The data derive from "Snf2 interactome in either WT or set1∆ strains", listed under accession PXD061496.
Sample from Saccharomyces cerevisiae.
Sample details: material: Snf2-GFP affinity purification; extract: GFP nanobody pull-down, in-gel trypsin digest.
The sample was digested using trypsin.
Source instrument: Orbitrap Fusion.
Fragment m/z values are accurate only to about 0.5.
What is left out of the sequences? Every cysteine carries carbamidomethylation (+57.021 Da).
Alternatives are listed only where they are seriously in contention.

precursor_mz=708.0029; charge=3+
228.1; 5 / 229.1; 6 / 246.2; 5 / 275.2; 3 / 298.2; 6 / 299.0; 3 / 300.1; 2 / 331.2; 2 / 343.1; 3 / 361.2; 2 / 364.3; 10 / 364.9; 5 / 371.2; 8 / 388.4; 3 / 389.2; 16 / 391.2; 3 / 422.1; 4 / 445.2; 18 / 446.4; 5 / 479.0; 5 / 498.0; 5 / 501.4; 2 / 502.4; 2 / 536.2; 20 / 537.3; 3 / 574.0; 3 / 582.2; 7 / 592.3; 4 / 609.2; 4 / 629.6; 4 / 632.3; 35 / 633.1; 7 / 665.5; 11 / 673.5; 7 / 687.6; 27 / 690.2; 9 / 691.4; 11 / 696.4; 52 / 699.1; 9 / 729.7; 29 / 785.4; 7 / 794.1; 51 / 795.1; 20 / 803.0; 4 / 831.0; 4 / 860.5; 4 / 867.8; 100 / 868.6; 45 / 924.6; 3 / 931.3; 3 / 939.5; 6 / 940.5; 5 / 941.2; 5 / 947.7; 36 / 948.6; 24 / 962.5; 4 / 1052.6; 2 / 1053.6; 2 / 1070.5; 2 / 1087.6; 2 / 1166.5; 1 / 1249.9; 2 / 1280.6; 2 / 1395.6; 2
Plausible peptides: {"[+27.9949]-SICFENCLNNDPEILKK": "60%", "S[+27.9949]ICFENCLNNDPEILKK": "30%"}
From protein: SWI/SNF chromatin-remodeling complex subunit SWI1 (SWI1, P09547)
Location: 1252-1268
Fragment annotation (first sequence): 275.2 [y2]; 388.4 [y3]; 501.4 [y4]; 364.3 [y6^2+]; 479.0 [y8^2+]; 1070.5 [y9]; 592.3 [y10^2+]; 729.7 [y12^2+]; 794.1 [y13^2+]; 947.7 [y15^2+]; 229.1 [b2]; 389.2 [b3]; 536.2 [b4]; 665.5 [b5]; 1166.5 [b9]; 1280.6 [b10]; 1395.6 [b11]; 924.6 [b15^2+]; 361.2 [a3]; 867.8 [y14^2+ or b14^2+]; 537.3 [b4 iso1]